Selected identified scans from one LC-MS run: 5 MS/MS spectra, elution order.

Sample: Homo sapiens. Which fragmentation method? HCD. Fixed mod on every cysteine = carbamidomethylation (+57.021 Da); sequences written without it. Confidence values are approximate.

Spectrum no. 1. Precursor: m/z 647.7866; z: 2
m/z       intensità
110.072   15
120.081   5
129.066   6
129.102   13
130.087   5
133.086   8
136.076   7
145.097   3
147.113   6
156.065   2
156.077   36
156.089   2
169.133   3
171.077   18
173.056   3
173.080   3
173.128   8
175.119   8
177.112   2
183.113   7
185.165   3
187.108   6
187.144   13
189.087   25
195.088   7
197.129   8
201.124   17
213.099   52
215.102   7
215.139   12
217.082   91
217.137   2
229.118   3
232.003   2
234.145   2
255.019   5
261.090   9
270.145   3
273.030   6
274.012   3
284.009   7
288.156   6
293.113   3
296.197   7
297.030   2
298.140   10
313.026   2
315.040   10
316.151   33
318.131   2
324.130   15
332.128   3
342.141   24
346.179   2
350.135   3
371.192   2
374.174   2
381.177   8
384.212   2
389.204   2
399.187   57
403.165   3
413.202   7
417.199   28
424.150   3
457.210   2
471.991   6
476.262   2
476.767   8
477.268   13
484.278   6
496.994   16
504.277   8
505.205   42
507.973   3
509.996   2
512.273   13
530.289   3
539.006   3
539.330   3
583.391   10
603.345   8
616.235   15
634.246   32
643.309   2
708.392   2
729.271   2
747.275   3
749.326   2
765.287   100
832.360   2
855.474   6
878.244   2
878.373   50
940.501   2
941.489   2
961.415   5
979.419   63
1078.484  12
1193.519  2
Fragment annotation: 156.077 = y1; 213.099 = y2; 342.141 = y3; 505.205 = y4; 634.246 = y5; 765.287 = y6; 878.373 = y7; 979.419 = y8; 1078.484 = y9; 1193.519 = y10; 217.082 = b2; 316.151 = b3; 417.199 = b4; 195.088 = y2-H2O; 324.130 = y3-H2O; 616.235 = y5-H2O; 747.275 = y6-H2O; 961.415 = y8-H2O; 298.140 = b3-H2O; 399.187 = b4-H2O; 512.273 = b5-H2O; 643.309 = b6-H2O; 189.087 = a2; 288.156 = a3; 389.204 = a4; 173.128 = int. VT-CO; 183.113 = int. VT-H2O; 187.108 = int. DV-CO; 187.144 = int. TI-CO; 197.129 = int. TI-H2O; 201.124 = int. VT; 215.102 = int. DV; 215.139 = int. TI; 261.090 = int. ME; 293.113 = int. EY; 346.179 = int. TIM; 350.135 = int. YEG; 374.174 = int. IME; 110.072 = H immonium; 136.076 = Y immonium
Plausible peptides:
* TDVTIMEYEGH - secure, 99%
PTMs: none | Backbone bonds with an ion: 10 of 10 | Order not shown by the fragments: none

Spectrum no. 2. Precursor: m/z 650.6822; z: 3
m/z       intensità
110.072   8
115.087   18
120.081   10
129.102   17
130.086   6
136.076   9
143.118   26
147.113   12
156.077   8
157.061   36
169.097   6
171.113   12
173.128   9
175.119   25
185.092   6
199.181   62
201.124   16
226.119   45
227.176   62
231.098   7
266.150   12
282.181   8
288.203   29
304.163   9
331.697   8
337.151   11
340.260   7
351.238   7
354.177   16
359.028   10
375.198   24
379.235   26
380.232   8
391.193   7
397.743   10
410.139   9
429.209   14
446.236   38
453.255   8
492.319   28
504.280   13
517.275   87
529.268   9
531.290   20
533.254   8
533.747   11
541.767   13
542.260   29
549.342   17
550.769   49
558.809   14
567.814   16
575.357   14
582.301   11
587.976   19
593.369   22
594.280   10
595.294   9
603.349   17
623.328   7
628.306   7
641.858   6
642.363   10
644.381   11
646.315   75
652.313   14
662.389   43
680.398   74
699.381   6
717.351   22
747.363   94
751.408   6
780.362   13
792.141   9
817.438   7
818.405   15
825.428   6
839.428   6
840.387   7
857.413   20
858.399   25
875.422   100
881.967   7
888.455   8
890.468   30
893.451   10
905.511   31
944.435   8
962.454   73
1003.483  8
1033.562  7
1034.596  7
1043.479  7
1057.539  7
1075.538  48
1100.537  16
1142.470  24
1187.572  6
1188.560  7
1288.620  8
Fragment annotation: 175.119 = y1; 304.163 = y2; 375.198 = y3; 446.236 = y4; 517.275 = y5; 646.315 = y6; 747.363 = y7; 875.422 = y8; 1003.483 = y9; 1100.537 = y10; 550.769 = y10 2+; 1187.572 = y11; 594.280 = y11 2+; 1288.620 = y12; 890.468 = y17 2+; 171.113 = b2; 549.342 = b6; 429.209 = y4-NH3; 628.306 = y6-H2O; 857.413 = y8-H2O; 858.399 = y8-NH3; 541.767 = y10-H2O 2+; 542.260 = y10-NH3 2+; 881.967 = y17-NH3 2+; 143.118 = a2; 266.150 = int. PPA; 282.181 = int. PAL; 354.177 = int. PQQ; 379.235 = int. PPAL; 492.319 = int. PPALL; 593.369 = int. PPALLT
Plausible peptides:
* AVPPALLTSPQQTEAAAER - secure, 99%
PTMs: none | Backbone bonds with an ion: 14 of 18 | Order not shown by the fragments: A1-V2, P3-L6

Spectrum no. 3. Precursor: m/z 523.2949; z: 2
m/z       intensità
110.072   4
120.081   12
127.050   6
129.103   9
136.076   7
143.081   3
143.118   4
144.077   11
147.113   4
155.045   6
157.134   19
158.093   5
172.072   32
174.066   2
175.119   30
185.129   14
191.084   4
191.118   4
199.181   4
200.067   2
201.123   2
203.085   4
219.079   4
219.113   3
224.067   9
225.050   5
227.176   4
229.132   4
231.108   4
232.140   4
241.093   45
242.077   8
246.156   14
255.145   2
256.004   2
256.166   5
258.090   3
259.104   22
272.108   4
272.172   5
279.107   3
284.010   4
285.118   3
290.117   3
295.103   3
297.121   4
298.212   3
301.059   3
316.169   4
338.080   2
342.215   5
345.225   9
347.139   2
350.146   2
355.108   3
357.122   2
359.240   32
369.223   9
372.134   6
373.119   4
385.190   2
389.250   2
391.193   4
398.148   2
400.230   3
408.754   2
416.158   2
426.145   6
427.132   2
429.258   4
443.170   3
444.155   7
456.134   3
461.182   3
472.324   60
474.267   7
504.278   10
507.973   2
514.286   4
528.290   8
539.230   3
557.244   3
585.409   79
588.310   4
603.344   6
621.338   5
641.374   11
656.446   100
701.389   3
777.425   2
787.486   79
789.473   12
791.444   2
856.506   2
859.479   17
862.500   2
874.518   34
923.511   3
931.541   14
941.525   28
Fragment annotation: 175.119 = y1; 246.156 = y2; 359.240 = y3; 472.324 = y4; 585.409 = y5; 656.446 = y6; 787.486 = y7; 874.518 = y8; 931.541 = y9; 172.072 = b2; 259.104 = b3; 461.182 = b5; 158.093 = y1-NH3; 229.132 = y2-NH3; 342.215 = y3-NH3; 856.506 = y8-H2O; 155.045 = b2-NH3; 241.093 = b3-H2O; 242.077 = b3-NH3; 372.134 = b4-H2O; 373.119 = b4-NH3; 443.170 = b5-H2O; 444.155 = b5-NH3; 557.244 = b6-NH3; 144.077 = a2; 231.108 = a3; 514.286 = prec-H2O 2+; 157.134 = int. AL-CO; 185.129 = int. AL; 191.084 = int. SM-CO; 199.181 = int. LI-CO; 203.085 = int. MA; 219.079 = int. SM; 227.176 = int. LI; 272.108 = int. SMA-H2O; 290.117 = int. SMA; 298.212 = int. ALI; 316.169 = int. MAL; 347.139 = int. GSMA
Plausible peptides:
* NGSMALIIAR - secure, 99%
PTMs: none | Backbone bonds with an ion: 9 of 9 | Order not shown by the fragments: none

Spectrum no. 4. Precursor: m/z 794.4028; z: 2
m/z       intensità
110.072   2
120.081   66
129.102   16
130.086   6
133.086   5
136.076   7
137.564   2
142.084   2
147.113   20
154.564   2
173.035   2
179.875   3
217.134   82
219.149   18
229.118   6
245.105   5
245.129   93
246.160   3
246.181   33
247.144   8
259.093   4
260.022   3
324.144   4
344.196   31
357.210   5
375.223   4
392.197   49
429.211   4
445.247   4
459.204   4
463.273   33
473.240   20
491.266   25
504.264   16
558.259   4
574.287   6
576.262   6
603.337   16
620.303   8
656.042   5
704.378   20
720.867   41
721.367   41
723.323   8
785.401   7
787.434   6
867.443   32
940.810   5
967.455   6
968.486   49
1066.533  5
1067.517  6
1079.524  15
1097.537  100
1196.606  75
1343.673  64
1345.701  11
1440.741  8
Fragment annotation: 147.113 = y1; 246.181 = y2; 375.223 = y3; 504.264 = y4; 603.337 = y5; 704.378 = y6; 867.443 = y7; 968.486 = y8; 1097.537 = y9; 1196.606 = y10; 1343.673 = y11; 1440.741 = y12; 720.867 = y12 2+; 245.129 = b2; 392.197 = b3; 491.266 = b4; 620.303 = b5; 129.102 = y1-H2O; 130.086 = y1-NH3; 357.210 = y3-H2O; 1079.524 = y9-H2O; 967.455 = b8-H2O; 1066.533 = b9-H2O; 217.134 = a2; 463.273 = a4; 785.401 = prec-H2O 2+; 219.149 = int. FV-CO; 229.118 = int. VE; 247.144 = int. FV; 259.093 = int. EE; 344.196 = int. PFV; 473.240 = int. PFVE; 574.287 = int. PFVET; 120.081 = F immonium; 136.076 = Y immonium; 721.367 = y12 2+ isotope
Plausible peptides:
* FPFVETYTVEEVK - secure, 99%
PTMs: none | Backbone bonds with an ion: 12 of 12 | Order not shown by the fragments: none

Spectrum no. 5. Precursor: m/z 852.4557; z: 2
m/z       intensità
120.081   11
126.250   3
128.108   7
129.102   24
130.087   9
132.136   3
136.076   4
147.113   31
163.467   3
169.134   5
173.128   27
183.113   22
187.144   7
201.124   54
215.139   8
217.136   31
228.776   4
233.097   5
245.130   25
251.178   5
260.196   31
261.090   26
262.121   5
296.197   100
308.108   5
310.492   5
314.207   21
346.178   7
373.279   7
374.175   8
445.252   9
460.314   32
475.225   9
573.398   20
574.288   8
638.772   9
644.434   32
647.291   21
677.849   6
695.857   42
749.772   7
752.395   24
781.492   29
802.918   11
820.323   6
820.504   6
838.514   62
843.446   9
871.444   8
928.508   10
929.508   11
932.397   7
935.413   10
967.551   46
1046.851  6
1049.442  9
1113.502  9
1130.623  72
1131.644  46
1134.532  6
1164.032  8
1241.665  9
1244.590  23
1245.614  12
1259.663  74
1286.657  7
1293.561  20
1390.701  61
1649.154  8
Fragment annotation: 147.113 = y1; 260.196 = y2; 373.279 = y3; 460.314 = y4; 573.398 = y5; 644.434 = y6; 781.492 = y7; 838.514 = y8; 967.551 = y9; 1130.623 = y10; 1259.663 = y11; 1390.701 = y12; 695.857 = y12 2+; 752.395 = y13 2+; 802.918 = y14 2+; 201.124 = b2; 314.207 = b3; 445.252 = b4; 574.288 = b5; 1244.590 = b11; 129.102 = y1-H2O; 130.087 = y1-NH3; 820.504 = y8-H2O; 1241.665 = y11-H2O; 183.113 = b2-H2O; 296.197 = b3-H2O; 1113.502 = b10-H2O; 173.128 = a2; 843.446 = prec-H2O 2+; 187.144 = int. TI-CO; 215.139 = int. TI; 217.136 = int. IM-CO; 233.097 = int. ME-CO; 245.130 = int. IM; 261.090 = int. ME; 346.178 = int. TIM; 374.175 = int. IME; 475.225 = int. TIME; 136.076 = Y immonium
Plausible peptides:
* VTIMEYEGHALSLLK - secure, 99%
PTMs: none | Backbone bonds with an ion: 14 of 14 | Order not shown by the fragments: none